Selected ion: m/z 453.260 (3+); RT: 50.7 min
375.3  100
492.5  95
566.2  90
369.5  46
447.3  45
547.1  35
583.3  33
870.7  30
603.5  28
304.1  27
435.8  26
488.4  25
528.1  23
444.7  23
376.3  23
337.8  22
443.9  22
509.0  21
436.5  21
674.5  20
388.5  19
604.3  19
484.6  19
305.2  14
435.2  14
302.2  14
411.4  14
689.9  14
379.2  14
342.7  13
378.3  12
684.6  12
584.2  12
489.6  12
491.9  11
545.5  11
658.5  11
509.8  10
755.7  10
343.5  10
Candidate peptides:
1. KLLEVTADLAER (confidence 99%)
PTMs: none
Monoisotopic mass: 1356.7613 Da
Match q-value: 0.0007
Protein match: Smoothelin (SMTN, P53814)
Position in protein: 16-27
Protein's organism: Homo sapiens
Measured neutral mass: 1356.758 Da
Order not shown by the fragments: K1-E4, E11-R12
Interpreted peaks:
y2: 304.1
y3: 375.3
y4: 488.4
y5: 603.5
y6: 674.5
y6++: 337.8
y7++: 388.5
b4: 484.6
b6: 684.6
b7: 755.7
b7++: 378.3
b8: 870.7
b8++: 435.8
b9++: 492.5
b10++: 528.1
b7-H2O++: 369.5
parent-H2O+++: 447.3
y3 iso1: 376.3

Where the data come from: Sample organism: Homo sapiens. Protease for the digest: trypsin. Spectra were acquired by CID fragmentation; the instrument was LTQ Orbitrap Velos. The fragment scans are low resolution (about ±0.5 m/z).